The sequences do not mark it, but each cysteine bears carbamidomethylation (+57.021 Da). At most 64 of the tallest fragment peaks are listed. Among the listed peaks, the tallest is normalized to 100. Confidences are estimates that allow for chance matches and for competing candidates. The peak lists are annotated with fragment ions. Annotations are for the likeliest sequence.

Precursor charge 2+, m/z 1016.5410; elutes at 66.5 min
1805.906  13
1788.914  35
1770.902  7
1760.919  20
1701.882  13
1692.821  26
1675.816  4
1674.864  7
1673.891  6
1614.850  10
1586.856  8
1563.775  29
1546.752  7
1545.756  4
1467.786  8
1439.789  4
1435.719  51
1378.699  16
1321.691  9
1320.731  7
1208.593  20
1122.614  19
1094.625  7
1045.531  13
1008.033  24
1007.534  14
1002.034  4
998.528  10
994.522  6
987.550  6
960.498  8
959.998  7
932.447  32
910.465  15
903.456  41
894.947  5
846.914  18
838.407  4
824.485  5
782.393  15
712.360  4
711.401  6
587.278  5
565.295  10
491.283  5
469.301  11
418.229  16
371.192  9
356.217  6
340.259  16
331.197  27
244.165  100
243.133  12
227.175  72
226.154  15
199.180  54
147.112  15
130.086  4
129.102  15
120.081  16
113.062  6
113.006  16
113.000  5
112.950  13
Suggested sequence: no reliable match
Neutral mass: 2031.067 Da

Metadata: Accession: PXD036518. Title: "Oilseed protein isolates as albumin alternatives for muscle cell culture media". The sample: organism: Brassica napus; material: rapeseed protein isolate; extract: alkaline extraction, acid precipitation, soluble at pH 7.2, ultrafiltration 3 kDa. Cleaved with trypsin. How were the spectra acquired? On Orbitrap Exploris 480, using HCD.